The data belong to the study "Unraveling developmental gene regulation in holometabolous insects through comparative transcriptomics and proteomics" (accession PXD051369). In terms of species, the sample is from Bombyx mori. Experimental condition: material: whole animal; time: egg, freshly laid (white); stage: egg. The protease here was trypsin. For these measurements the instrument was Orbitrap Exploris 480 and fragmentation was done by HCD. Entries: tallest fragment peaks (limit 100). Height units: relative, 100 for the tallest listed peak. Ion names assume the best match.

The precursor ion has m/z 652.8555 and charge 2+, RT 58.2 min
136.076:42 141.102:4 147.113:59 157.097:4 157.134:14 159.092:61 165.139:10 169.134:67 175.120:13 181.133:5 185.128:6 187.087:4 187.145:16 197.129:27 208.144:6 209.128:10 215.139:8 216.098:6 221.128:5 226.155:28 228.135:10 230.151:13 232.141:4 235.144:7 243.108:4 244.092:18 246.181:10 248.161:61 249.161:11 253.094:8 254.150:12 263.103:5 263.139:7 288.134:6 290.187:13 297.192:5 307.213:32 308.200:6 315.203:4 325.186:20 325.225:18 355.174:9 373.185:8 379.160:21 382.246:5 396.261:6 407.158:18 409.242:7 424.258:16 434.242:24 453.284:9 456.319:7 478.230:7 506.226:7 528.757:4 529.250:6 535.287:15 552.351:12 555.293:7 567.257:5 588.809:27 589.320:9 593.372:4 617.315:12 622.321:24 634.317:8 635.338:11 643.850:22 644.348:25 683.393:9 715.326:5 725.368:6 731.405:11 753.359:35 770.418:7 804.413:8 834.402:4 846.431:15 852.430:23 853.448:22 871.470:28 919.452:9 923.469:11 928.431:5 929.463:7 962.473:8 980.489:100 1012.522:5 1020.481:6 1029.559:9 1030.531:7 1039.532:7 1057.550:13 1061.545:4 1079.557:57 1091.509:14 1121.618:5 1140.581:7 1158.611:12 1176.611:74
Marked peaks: y1 +K (147.11), y2 +T (248.16), y3 +W (434.24), y4 +T (535.29), y5 +S (622.32), y6 +M (753.36), y7 +V (852.43), y8 +A (923.47), y9 +G (980.49), y10 +V (1079.56), y11 +P (1176.61), y11(2+) (588.81), b2 +KP (226.16), b3 +V (325.23), b4 +G (382.25), b5 +A (453.28), b6 +V (552.35), b7 +M (683.39), b8 +S (770.42), b9 +T (871.47), b10 +W (1057.55), y2-18 (230.15), y9-18 (962.47), y10-18 (1061.55), b2-18 (208.14), b2-17 (209.13), b3-18 (307.21), b3-17 (308.20), b10-18 (1039.53), b11-18 (1140.58), a10 (1029.56), prec-18(2+) (643.85), prec-17(2+) (644.35), int VG (157.10), int PV-28 (169.13), int PV (197.13), int VGA (228.14), int PVG (254.15), int TW (288.13), int PVGA (325.19), int PVGAV (424.26), int PVGAVM (555.29), W immonium (159.09)
Candidates:
* KPVGAVMSTWTK, confident, 99%
Mods: none
Calculated monoisotopic mass: 1303.6958 Da
Bonds covered: 11 of 11
Protein match: Aminopeptidase (101743240, I3VR81)
Position in protein: 522-533
Species: Bombyx mori